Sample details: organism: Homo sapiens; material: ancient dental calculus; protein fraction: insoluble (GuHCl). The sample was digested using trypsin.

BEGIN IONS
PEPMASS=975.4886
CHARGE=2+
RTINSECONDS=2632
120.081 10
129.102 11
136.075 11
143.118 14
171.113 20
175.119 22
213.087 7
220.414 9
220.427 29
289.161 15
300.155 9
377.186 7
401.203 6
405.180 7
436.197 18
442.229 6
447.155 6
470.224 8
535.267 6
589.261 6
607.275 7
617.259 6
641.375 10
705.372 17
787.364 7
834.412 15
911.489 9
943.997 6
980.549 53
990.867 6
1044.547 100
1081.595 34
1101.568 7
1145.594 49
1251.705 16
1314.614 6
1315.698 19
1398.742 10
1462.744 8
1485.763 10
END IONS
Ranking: {"AVETSM(ox)GLTPLEGLVM(ox)GGR": "very strong"}
PTMs: oxidation on M6 and oxidation on M16; Monoisotopic mass: 1948.9598 Da; Intensity explained: 77%; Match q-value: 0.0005; Precursor neutral mass: 1948.963 Da; Residues whose order the peaks leave open: A1-V2, G7-L8, P10-L11, G13-L14
Peak identities: 143.118 -> a(2) | 171.113 -> b(2) | 175.119 -> y(1) | 289.161 -> y(3) | 300.155 -> b(3) | 401.203 -> b(4) | 405.180 -> internal SM(ox)GL | 436.197 -> y(4) | 470.224 -> b(5)-H2O | 535.267 -> y(5) | 617.259 -> b(6)-H2O | 641.375 -> y(7)-CH4SO | 705.372 -> y(7) | 787.364 -> b(8)-H2O | 834.412 -> y(8) | 980.549 -> y(10)-CH4SO | 1044.547 -> y(10) | 1081.595 -> y(11)-CH4SO | 1145.594 -> y(11) | 1251.705 -> y(13)-CH4SO | 1315.698 -> y(13) | 1398.742 -> y(14)-CH4SO | 1462.744 -> y(14) | 1485.763 -> y(15)-CH4SO